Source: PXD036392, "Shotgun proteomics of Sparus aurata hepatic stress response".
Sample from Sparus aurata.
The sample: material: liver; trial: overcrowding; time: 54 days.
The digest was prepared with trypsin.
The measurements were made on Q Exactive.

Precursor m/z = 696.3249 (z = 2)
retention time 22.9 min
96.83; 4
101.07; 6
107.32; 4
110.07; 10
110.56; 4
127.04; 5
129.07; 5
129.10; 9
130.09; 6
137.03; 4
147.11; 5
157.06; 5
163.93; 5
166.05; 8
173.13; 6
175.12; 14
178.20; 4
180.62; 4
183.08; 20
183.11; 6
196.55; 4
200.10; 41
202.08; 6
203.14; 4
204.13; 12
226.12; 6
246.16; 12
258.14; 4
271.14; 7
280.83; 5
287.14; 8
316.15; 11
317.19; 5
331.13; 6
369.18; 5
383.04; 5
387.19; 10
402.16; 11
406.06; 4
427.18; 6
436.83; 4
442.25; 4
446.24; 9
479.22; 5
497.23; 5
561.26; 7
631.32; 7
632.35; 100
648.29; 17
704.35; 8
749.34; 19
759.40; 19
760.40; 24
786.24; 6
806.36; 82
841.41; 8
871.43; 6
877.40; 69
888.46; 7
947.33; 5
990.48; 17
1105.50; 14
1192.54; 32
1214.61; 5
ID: AQSDLAGTSDEAAR - confident, 99%
PTMs: none
Molecular formula: C54H90N18O25
Calculated monoisotopic mass: 1390.6325 Da
Intensity explained: 53%
Backbone bonds with an ion: 12 of 13
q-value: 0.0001
Observed mass: 1390.635 Da
Residues whose order the peaks leave open: A1-Q2
Identified fragments: 175.12 y1, 246.16 y2, 317.19 y3, 446.24 y4, 561.26 y5, 648.29 y6, 749.34 y7, 806.36 y8, 877.40 y9, 990.48 y10, 1105.50 y11, 1192.54 y12, 200.10 b2, 287.14 b3, 402.16 b4, 183.08 b2-NH3, 497.23 b5-H2O, 129.07 internal AG, 316.15 internal SDL, 331.13 internal QSD, 387.19 internal SDLA, 101.07 immonium Q